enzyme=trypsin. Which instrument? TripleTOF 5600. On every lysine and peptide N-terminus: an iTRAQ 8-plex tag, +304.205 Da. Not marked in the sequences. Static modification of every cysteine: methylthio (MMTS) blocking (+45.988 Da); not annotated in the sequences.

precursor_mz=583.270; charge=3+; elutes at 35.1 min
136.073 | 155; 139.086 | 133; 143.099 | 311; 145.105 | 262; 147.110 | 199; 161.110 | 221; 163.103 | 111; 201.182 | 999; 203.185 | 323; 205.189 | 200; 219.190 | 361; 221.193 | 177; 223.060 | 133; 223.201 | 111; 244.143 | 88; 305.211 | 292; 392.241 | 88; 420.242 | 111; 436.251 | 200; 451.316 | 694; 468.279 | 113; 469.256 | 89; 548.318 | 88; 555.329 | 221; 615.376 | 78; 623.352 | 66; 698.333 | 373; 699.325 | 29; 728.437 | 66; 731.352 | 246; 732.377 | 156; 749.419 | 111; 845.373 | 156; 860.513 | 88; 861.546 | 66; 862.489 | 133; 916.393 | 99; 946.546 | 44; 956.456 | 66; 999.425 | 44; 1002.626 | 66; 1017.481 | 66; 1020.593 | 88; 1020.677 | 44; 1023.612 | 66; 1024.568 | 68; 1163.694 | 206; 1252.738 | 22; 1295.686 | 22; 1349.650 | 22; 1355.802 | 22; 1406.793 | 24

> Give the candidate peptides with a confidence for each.
YDDM[+15.9949]ATCMK (98%)

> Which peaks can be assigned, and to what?
136.073 imm(Y)
305.211 whole tag
451.316 y1
468.279 b1
698.333 b3
731.352 y3
845.373 b4
916.393 b5
999.425 b6-18

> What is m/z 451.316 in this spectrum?
It is y1 at m/z 451.316: the last residue (K), charge 1+.

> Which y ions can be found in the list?
y1 and y3.